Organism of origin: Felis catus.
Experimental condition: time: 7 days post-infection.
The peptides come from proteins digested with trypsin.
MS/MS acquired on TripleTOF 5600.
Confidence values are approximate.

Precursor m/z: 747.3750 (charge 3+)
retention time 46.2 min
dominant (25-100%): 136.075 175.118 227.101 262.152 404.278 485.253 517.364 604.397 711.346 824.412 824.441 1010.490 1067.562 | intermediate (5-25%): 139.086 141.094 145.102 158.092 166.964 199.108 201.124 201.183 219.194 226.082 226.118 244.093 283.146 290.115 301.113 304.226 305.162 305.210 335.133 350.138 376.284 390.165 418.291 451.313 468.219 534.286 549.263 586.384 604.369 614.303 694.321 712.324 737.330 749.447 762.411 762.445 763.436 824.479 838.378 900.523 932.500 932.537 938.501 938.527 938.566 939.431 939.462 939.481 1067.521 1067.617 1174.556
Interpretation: [+304.2054]-VISYGNEYADLPEYFR (0.99)
PTMs: an iTRAQ 8-plex tag on the N-terminus
Calculated mass: 2239.1104 Da
Error: -3.2 ppm
Explained intensity: 69%
Protein: Protein FAM118B (FAM118B, A0ABI7YWS5)
Protein positions: 337-352
Stretches of unproven order: Y14-F15
Fragment annotation: 136.075 imm(Y); 158.092 y1-NH3; 175.118 y1; 199.108 int. PE-CO; 201.124 int. IS; 226.082 int. NE-H2O; 227.101 int. PE; 244.093 int. NE; 301.113 int. GNE; 305.162 y2-NH3; 305.210 intact tag; 335.133 int. YGN; 376.284 a1; 390.165 int. PEY; 404.278 b1; 468.219 y3-NH3; 485.253 y3; 517.364 b2; 586.384 b3-H2O; 604.397 b3; 614.303 y4; 694.321 y5-NH3; 711.346 y5; 737.330 y12^2; 749.447 b4-H2O; 824.441 y6; 824.479 b5; 938.527 b6; 939.462 y7; 1010.490 y8; 1067.562 b7